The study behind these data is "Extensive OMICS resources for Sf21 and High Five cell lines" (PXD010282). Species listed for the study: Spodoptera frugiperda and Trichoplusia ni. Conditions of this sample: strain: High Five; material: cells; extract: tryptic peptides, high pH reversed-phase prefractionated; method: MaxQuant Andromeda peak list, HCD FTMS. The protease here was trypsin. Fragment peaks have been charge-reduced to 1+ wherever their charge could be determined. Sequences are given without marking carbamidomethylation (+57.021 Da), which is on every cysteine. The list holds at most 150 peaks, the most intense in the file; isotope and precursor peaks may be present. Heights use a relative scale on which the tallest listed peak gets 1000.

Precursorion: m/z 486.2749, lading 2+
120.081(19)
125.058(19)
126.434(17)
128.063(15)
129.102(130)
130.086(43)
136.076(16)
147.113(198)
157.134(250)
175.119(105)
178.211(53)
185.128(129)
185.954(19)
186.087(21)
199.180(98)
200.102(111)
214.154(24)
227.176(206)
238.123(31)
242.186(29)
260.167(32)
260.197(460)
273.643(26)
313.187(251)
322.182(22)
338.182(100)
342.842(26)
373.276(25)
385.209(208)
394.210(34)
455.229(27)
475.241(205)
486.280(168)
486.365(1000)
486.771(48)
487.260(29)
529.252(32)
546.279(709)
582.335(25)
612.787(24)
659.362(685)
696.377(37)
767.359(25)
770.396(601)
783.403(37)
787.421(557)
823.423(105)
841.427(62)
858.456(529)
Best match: LAQLAHYR - almost certain
Modifications: none | Elemental formula: C44H70N14O11 | Calculated mass: 970.5348 Da | Intensity explained: 58% | Organism: Trichoplusia ni | Measured neutral mass: 970.535 Da | Residues the ladder does not order: none
Labelled peaks:
175.119 y_1
338.182 y_2
475.241 y_3
546.279 y_4
273.643 y_4^2+
659.362 y_5
787.421 y_6
394.210 y_6^2+
858.456 y_7
185.128 b_2
313.187 b_3
529.252 y_4-NH3
770.396 y_6-NH3
841.427 y_7-NH3
157.134 a_2
200.102 AQ internal
136.076 imm. Y